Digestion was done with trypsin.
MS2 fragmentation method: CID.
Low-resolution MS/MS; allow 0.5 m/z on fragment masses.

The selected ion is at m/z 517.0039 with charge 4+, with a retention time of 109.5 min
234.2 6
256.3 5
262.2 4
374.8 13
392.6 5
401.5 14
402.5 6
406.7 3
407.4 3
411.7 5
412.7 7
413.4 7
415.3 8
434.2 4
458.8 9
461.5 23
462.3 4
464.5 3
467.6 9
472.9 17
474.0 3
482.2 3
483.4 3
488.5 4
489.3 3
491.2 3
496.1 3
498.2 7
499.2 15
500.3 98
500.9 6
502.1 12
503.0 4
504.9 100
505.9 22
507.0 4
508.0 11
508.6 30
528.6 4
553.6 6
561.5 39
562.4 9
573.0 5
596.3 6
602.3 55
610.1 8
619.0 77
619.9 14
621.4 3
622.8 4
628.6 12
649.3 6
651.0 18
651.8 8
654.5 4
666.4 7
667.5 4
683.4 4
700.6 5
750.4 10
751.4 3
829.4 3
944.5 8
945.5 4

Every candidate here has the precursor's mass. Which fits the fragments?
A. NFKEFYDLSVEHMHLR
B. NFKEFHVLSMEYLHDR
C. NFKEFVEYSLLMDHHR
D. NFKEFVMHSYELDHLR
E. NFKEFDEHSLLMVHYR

The answer is A, NFKEFYDLSVEHMHLR.

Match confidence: secure
Assigned peaks:
a2 234.2
b2 262.2
y9^3 374.8
b6^2 415.3
y7^2 or y11-18^3 461.5
y11^3 467.6
b7^2 472.9
y8^2 504.9
y9^2 561.5
b9^2 573.0
y14^3 602.3
y10^2 619.0
b5-17 649.3
y15^3 651.0
b5 666.4
y11^2 700.6
b7 944.5
b7 13C 945.5